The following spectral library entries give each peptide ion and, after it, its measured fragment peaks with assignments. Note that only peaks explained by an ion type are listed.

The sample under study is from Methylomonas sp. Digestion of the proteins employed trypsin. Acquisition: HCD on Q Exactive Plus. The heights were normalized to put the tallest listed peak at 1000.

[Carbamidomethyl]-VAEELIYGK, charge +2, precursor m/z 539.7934
(922.487, 47) = y8+, (851.450, 56) = y7+, (833.443, 16) = y7-H2O+, (722.411, 31) = y6+, (593.367, 29) = y5+, (486.218, 32) = b4+, (485.260, 18) = int EELI, (480.282, 67) = y4+
(443.213, 67) = int AEEL, (372.177, 78) = int EEL, (367.198, 241) = y3+, (357.179, 21) = b3+, (356.219, 16) = int ELI, (354.166, 32) = int EEL-H2O, (330.129, 72) = int AEE, (259.092, 68) = int EE
(243.134, 28) = int EL, (228.134, 77) = b2+, (227.176, 15) = int LI, (204.134, 135) = y2+, (201.087, 56) = int AE, (200.139, 221) = a2+, (199.180, 20) = int LI-CO, (186.124, 57) = y2-H2O+
(173.092, 22) = int AE-CO, (147.113, 68) = y1+, (136.076, 75) = imm(Y), (130.086, 42) = y1-NH3+, (129.102, 1000) = a1+, (102.055, 25) = imm(E)
Assignment confidence: fairly confident

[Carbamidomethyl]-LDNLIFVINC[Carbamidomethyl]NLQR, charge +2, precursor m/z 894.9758
(1618.835, 48) = y13+, (1503.813, 59) = y12+, (1389.762, 55) = y11+, (1276.685, 371) = y10+, (1163.601, 906) = y9+, (1146.580, 60) = y9-NH3+, (1016.533, 336) = y8+, (917.462, 366) = y7+
(900.438, 30) = y7-NH3+, (804.379, 281) = y6+, (787.354, 46) = y6-NH3+, (773.425, 41) = b6+, (690.337, 80) = y5+, (626.351, 160) = b5+, (609.327, 35) = b5-NH3+, (598.356, 33) = a5+
(530.306, 50) = y4+, (513.268, 748) = b4+, (502.207, 32) = int INC[Carbamidomethyl]N, (495.258, 43) = b4-H2O+, (485.273, 163) = a4+, (416.263, 36) = y3+, (400.183, 1000) = b3+, (372.190, 71) = a3+
(343.162, 49) = int DNL, (341.220, 37) = int NLI, (303.179, 53) = y2+, (286.140, 347) = b2+, (261.159, 31) = int IF, (258.145, 85) = a2+, (230.077, 29) = int DN, (228.135, 74) = int NL
(200.140, 72) = int NL-CO, (175.119, 199) = y1+, (158.093, 33) = y1-NH3+, (143.118, 841) = a1+, (120.081, 115) = imm(F), (101.071, 38) = imm(Q)
Assignment confidence: fairly confident